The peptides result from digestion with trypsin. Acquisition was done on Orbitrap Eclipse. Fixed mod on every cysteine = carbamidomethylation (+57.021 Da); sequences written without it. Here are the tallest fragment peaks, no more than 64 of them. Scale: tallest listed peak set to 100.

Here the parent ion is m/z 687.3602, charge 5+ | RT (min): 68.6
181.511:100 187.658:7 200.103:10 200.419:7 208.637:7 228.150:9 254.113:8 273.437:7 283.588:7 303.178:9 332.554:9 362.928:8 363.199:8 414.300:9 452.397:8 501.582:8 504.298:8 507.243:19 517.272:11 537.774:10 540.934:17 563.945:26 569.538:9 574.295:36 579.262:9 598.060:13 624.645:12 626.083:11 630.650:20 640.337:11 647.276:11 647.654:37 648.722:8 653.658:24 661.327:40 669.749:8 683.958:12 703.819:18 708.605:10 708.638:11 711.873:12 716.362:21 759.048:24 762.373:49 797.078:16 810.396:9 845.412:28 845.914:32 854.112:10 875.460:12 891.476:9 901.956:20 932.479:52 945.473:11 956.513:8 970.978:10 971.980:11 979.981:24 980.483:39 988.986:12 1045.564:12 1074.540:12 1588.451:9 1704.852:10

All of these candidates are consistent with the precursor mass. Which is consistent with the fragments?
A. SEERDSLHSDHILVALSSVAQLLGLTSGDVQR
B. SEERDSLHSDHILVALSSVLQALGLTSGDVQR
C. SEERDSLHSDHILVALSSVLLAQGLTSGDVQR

A, namely SEERDSLHSDHILVALSSVAQLLGLTSGDVQR.

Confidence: 0.99
Fragment ions: 303.178 (y2), 517.272 (y4), 574.295 (y5), 661.327 (y6), 762.373 (y7), 875.460 (y8), 932.479 (y9), 1045.564 (y10), 647.276 (b11++), 703.819 (b12++), 507.243 (b13+++), 845.412 (b15++), 563.945 (b15+++), 901.956 (b16++), 945.473 (b17++), 630.650 (b17+++), 988.986 (b18++), 716.362 (b20+++), 759.048 (b21+++), 979.981 (b18-H2O++), 980.483 (b18-NH3++), 683.958 (parent-NH3^5), 200.103 (int AQ), 845.914 (b15++ M+1)